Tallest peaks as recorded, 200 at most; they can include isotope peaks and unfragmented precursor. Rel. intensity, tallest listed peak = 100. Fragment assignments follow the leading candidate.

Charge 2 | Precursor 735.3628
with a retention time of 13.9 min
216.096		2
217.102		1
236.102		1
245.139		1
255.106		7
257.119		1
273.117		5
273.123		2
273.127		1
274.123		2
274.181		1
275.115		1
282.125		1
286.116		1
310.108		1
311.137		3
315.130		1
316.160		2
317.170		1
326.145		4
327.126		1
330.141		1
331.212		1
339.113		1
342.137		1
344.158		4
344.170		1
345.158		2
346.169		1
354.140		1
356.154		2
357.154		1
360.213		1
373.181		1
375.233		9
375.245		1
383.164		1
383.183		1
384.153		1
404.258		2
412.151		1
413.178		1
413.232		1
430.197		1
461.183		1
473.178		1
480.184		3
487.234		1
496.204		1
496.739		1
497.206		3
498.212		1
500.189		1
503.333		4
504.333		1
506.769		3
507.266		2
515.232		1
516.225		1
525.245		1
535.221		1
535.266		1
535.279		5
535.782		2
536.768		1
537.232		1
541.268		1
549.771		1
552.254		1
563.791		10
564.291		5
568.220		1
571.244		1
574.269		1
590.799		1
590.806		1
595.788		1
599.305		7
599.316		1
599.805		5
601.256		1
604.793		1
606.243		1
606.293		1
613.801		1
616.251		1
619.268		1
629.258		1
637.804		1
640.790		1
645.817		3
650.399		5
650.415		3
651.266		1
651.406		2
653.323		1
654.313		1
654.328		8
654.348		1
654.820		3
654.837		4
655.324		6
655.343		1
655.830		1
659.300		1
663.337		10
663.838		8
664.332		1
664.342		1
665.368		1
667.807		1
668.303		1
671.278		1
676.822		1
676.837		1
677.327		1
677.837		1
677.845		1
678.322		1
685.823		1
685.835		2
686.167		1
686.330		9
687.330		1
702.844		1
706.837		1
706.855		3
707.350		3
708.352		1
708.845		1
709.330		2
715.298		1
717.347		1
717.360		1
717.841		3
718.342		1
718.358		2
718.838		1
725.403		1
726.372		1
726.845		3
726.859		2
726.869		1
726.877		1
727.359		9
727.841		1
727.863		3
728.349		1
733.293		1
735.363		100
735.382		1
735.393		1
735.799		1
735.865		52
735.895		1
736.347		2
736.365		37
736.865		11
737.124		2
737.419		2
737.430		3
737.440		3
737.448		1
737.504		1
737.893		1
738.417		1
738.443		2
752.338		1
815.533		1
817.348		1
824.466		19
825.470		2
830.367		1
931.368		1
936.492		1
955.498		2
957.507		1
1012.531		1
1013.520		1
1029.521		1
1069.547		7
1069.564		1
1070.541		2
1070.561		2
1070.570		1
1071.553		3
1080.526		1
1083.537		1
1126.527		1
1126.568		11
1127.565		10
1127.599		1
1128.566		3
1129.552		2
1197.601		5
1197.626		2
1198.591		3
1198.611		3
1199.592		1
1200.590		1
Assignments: y3 +TRV at 375.233 | y4 +K at 503.333 | y5 +F at 650.399 | y6 +S at 737.430 | y7 +S at 824.466 | y8 +M at 955.498 | y9 +G at 1012.531 | y9(2+) at 506.769 | y10 +G at 1069.547 | y10(2+) at 535.279 | y11 +G at 1126.568 | y11(2+) at 563.791 | y12 +A at 1197.601 | y12(2+) at 599.305 | y13(2+) +Q at 663.337 | y14(2+) +S at 706.855 | b3 +GSQ at 273.117 | b4 +A at 344.158 | b9 at 733.293 | b14(2+) at 676.822 | y12-17(2+) at 590.799 | y13-18(2+) at 654.328 | y13-17(2+) at 654.820 | b3-18 at 255.106 | b4-18 at 326.145 | b4-17 at 327.126 | b5-18 at 383.164 | b5-17 at 384.153 | b7-18 at 497.206 | b14-18(2+) at 667.807 | b14-17(2+) at 668.303 | a4 at 316.160 | p-17(2+) at 726.845 | p(2+) at 735.363 | int. SQ at 216.096 | int. SQ M+1 at 217.102 | b3 M+1 at 274.123 | b4 M+1 at 345.158 | b7-18 M+1 at 498.212 | y4 M+1 at 504.333 | y9(2+) M+1 at 507.266 | y10(2+) M+1 at 535.782 | y11(2+) M+1 at 564.291 | y12(2+) M+1 at 599.805 | y5 M+1 at 651.406 | y13(2+) M+1 at 663.838 | y13(2+) M+2 at 664.342 | b14(2+) M+1 at 677.327 | y7 M+1 at 825.470 | y10 M+1 at 1070.541 | y10 M+2 at 1071.553 | y11 M+1 at 1127.565 | y11 M+2 at 1128.566 | y12 M+1 at 1198.611
Top candidate: GSQAGGGMSSFKTRV
Estimated probability: 0.99
Runners-up: -
Precursor mass error: +1.2 ppm | Matched intensity: 51% | Bonds covered: 13 of 14 | From protein: Seminal vesicle secretory protein 5 (Svs5, P30933) | Residues: 102-116 | Taxon: Mus musculus | Neutral mass: 1468.711 Da | Order not fixed by the main ion series: T13-R14

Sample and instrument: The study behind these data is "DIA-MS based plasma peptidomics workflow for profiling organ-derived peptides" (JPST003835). Species sampled: Mus musculus. The study builds a DIA-MS peptidomics workflow for mouse plasma, using organ-derived peptides to make empirical spectral libraries. Peptide extracts from plasma and eleven organs were acquired by DDA and DIA, used to build libraries, and then applied to plasma DIA data. Sample details: material: muscle; extract: endogenous peptide extract. No digest: the peptides were measured without adding a protease. MS/MS acquired on timsTOF HT.